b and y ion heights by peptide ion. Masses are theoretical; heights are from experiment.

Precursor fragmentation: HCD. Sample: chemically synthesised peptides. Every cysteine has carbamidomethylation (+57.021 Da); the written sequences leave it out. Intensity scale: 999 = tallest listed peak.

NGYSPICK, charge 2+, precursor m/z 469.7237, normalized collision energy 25
147.113 (I=79) <y1>
172.072 (I=257) <b2>
259.144 (I=62) <y4++>
302.660 (I=66) <y5++>
307.143 (I=206) <y2>
335.135 (I=338) <b3>
384.191 (I=30) <y6++>
412.702 (I=14) <y7++>
420.228 (I=36) <y3>
422.167 (I=47) <b4>
517.280 (I=702) <y4>
604.312 (I=999) <y5>
632.304 (I=4) <b6>
767.376 (I=306) <y6>
792.334 (I=7) <b7>
824.397 (I=237) <y7>

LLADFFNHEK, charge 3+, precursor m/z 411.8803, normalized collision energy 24
147.113 (I=47) <y1>
207.111 (I=4) <y3++>
227.175 (I=156) <b2>
276.155 (I=50) <y2>
298.213 (I=8) <b3>
337.666 (I=14) <y5++>
411.201 (I=406) <y6++>
413.214 (I=58) <y3>
413.239 (I=7) <b4>
468.714 (I=276) <y7++>
504.233 (I=999) <y8++>
527.257 (I=181) <y4>
560.308 (I=6) <b5>
560.775 (I=402) <y9++>
674.326 (I=298) <y5>
821.394 (I=212) <y6>
936.421 (I=198) <y7>
1007.458 (I=71) <y8>

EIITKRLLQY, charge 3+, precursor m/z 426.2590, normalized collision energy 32
182.081 (I=999) <y1>
243.134 (I=130) <b2>
371.235 (I=91) <b6++>
410.756 (I=23) <y6++>
427.777 (I=110) <b7++>
484.319 (I=311) <b8++>
517.821 (I=224) <y8++>
574.364 (I=32) <y9++>
692.409 (I=54) <y5>
741.462 (I=180) <b6>
820.504 (I=89) <y6>
921.552 (I=181) <y7>

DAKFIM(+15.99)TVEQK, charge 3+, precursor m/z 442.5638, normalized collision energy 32
147.113 (I=999) <y1>
187.071 (I=212) <b2>
275.171 (I=244) <y2>
315.166 (I=158) <b3>
404.214 (I=379) <y3>
462.235 (I=523) <b4>
503.282 (I=395) <y4>
570.310 (I=152) <y9++>
575.319 (I=634) <b5>
604.330 (I=401) <y5>
722.354 (I=131) <b6>
751.365 (I=110) <y6>